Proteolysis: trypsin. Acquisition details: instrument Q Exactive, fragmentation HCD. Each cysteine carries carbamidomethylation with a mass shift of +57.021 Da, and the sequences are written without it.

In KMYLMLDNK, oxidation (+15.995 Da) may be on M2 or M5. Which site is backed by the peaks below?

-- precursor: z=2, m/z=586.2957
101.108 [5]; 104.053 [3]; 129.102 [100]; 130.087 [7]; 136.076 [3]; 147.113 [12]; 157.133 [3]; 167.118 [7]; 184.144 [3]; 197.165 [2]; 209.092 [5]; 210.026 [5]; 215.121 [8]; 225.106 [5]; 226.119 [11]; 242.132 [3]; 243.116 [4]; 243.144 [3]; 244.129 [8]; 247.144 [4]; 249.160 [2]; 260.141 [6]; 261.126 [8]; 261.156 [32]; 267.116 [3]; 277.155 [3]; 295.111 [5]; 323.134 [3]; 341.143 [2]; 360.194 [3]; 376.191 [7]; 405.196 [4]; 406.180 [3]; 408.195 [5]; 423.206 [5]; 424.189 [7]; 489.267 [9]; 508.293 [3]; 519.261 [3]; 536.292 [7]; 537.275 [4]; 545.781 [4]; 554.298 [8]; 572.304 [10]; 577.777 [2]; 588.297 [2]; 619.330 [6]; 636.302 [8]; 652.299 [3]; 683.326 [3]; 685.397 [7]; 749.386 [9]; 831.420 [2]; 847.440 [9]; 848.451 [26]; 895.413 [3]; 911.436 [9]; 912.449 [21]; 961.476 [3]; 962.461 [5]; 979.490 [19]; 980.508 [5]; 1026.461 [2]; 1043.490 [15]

The peptide is KMYLM[+15.9949]LDNK, with the modification on M5. Putting the modification on M5 matches y(5) at 636.302, y(6) at 749.386 and y(7) at 912.449; putting it on M2 does not.

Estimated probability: 0.99
Explained peaks:
a(1)	101.108
immonium M	104.053
y(1)-H2O	129.102
y(1)-NH3	130.087
immonium Y	136.076
y(1)	147.113
b(2)-H2O	242.132
b(2)-NH3	243.116
y(2)-H2O	243.144
y(2)-NH3	244.129
b(2)	260.141
y(2)	261.156
b(3)-H2O	405.196
b(3)-NH3	406.180
MYL internal	408.195
b(3)	423.206
YLM[+15.9949] internal	424.189
y(4)	489.267
a(4)	508.293
b(4)-NH3	519.261
b(4)	536.292
YLM[+15.9949]L internal	537.275
precursor-CH4SO++	554.298
y(5)-CH4SO	572.304
precursor-NH3++	577.777
b(5)-CH4SO	619.330
y(5)	636.302
b(5)	683.326
y(6)	749.386
b(7)-CH4SO	847.440
y(7)-CH4SO	848.451
b(7)	911.436
y(7)	912.449
b(8)-CH4SO	961.476
y(8)-CH4SO	979.490
y(8)-NH3	1026.461
y(8)	1043.490